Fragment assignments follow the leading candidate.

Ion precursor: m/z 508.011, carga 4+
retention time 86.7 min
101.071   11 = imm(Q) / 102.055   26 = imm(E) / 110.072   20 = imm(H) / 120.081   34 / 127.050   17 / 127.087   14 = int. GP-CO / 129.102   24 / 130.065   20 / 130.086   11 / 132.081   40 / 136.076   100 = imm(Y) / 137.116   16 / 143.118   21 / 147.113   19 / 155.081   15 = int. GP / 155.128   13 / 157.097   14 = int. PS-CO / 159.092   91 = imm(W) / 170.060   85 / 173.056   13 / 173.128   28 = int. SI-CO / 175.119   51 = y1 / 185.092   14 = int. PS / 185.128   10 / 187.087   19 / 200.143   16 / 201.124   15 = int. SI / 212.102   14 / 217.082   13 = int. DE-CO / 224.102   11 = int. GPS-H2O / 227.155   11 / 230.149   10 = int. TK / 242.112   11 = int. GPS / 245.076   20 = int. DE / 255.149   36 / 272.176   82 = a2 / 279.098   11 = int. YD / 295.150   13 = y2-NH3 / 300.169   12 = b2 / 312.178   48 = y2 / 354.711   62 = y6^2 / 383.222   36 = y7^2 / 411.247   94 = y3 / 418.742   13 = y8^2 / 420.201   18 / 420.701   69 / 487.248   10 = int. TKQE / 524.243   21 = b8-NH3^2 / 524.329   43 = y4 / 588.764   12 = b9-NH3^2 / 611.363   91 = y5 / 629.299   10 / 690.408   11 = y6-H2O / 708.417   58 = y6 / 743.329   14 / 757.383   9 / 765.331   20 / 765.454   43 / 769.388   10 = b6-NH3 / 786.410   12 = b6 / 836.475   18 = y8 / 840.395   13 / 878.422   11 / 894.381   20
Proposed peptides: {"WITKQEYDEAGPSIVHR": 0.99}
Modified residues: none
Elemental formula: C91H137N25O28
Calculated monoisotopic mass: 2028.0065 Da
Intensity explained: 64%
Protein match: Actin, alpha skeletal muscle (ACTA1, P68133)
Residues: 358-374
Order not shown by the fragments: W1-I2, T3-E6, Y7-E9

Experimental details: Species of origin: Homo sapiens. Recorded for this sample: material: FFPE prostate tissue; extract: whole cell protein extract; method: super-SILAC spike-in, SAX fractionation, Q Exactive. Tandem mass spectra were obtained by HCD.